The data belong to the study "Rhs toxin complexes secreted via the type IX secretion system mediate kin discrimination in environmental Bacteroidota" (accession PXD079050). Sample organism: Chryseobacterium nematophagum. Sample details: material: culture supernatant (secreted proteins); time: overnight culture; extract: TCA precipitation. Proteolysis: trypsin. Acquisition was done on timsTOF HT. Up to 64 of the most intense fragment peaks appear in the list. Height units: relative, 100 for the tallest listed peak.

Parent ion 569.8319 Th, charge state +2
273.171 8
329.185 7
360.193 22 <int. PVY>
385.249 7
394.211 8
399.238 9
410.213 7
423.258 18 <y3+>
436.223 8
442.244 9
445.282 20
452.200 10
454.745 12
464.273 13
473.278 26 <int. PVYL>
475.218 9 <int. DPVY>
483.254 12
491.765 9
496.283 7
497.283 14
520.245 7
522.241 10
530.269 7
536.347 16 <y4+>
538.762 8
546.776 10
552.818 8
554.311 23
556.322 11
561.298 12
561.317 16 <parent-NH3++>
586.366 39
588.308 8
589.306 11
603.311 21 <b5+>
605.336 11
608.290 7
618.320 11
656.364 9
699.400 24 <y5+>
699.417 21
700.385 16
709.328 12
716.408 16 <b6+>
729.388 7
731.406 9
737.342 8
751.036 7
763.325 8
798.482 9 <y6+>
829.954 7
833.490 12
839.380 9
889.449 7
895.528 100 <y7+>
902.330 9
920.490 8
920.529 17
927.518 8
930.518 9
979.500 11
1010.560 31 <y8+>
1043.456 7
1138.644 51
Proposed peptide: KDPVYLLYK (confident)
Modified residues: none; Error: +5.1 ppm; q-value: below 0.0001; Protein: Dipeptidyl-peptidase (D1632_14850, A0A3M7L9F0); Order taken from the database: L7-K9